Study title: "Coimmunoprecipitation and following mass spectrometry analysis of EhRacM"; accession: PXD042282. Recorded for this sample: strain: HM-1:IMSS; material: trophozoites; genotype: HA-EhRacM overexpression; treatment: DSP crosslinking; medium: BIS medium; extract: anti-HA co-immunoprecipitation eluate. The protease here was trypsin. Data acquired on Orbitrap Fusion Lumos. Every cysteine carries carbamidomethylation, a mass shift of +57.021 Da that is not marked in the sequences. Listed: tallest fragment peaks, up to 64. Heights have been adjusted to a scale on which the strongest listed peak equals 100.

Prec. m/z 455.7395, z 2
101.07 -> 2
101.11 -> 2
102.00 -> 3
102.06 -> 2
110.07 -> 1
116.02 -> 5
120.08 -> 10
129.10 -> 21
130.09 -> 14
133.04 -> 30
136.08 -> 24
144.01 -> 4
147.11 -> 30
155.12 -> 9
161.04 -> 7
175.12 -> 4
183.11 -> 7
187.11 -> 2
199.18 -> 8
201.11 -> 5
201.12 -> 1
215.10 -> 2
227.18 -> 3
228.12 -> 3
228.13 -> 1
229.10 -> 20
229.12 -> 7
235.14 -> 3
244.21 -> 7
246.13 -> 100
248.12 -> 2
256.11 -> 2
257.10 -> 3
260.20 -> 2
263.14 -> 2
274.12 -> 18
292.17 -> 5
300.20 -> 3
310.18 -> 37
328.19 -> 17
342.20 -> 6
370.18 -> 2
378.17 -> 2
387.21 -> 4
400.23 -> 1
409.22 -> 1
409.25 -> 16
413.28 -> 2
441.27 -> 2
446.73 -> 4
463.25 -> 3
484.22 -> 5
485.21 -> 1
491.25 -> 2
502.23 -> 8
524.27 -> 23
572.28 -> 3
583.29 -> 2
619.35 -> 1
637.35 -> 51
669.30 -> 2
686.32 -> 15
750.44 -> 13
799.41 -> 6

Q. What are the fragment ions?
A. 147.11 y1+ +K | 310.18 y2+ +Y | 409.25 y3+ +V | 524.27 y4+ +D | 637.35 y5+ +L | 750.44 y6+ +L | 274.12 b2+ +CL | 387.21 b3+ +L | 502.23 b4+ +D | 129.10 y1-H2O+ | 130.09 y1-NH3+ | 292.17 y2-H2O+ | 619.35 y5-H2O+ | 256.11 b2-H2O+ | 484.22 b4-H2O+ | 583.29 b5-H2O+ | 133.04 a1+ | 246.13 a2+ | 446.73 parent-H2O++ | 187.11 internal-DV-CO | 199.18 internal-LL-CO | 201.12 internal-LD-CO | 215.10 internal-DV | 227.18 internal-LL | 229.12 internal-LD | 235.14 internal-VY-CO | 263.14 internal-VY | 328.19 internal-LDV | 342.20 internal-LLD | 378.17 internal-DVY | 441.27 internal-LLDV | 491.25 internal-LDVY | 101.11 immonium K | 136.08 immonium Y

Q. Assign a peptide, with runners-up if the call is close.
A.
1. CLLDVYK	0.99

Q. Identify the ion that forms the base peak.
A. The peak at m/z 246.13 belongs to a2+, i.e. the first 2 residues (CL), charge 1+, minus CO.